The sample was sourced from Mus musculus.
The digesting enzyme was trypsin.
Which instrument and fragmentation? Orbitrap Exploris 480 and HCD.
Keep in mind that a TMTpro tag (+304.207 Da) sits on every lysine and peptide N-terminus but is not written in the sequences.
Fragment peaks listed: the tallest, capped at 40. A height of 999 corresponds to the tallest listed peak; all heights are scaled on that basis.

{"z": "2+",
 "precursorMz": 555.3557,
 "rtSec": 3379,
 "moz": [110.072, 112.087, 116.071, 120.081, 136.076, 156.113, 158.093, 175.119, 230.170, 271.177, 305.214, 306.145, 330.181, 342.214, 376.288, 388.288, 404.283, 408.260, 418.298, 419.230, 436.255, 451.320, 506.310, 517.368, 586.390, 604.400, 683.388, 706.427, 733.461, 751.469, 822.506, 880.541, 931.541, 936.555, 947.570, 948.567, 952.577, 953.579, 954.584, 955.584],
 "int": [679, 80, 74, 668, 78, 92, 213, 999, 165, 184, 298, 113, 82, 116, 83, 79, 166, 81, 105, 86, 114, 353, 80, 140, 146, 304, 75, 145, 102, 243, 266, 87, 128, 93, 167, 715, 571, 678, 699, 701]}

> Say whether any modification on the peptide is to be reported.
No, none.

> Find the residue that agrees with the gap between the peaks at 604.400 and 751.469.
The residue matching the gap of 147.069 is phenylalanine (F), residue mass 147.068.

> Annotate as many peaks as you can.
imm(R-NH3) (112.087), imm(F) (120.081), y1-NH3 (158.093), y1 (175.119), y2-NH3 (271.177), cleaved tag (305.214), int SFA (306.145), y3-NH3 (342.214), a1 (376.288), b1 (404.283), int LSFA (419.230), y4 (506.310), b2 (517.368), b3-H2O (586.390), b3 (604.400), y6 (706.427), b4-H2O (733.461), b4 (751.469), b5 (822.506)

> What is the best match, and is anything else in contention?
* VLSFALR (99%)

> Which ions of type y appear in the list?
y1, y4 and y6.

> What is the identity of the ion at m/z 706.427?
Peak m/z 706.427 -> y6: the last 6 residues (LSFALR), charge 1+.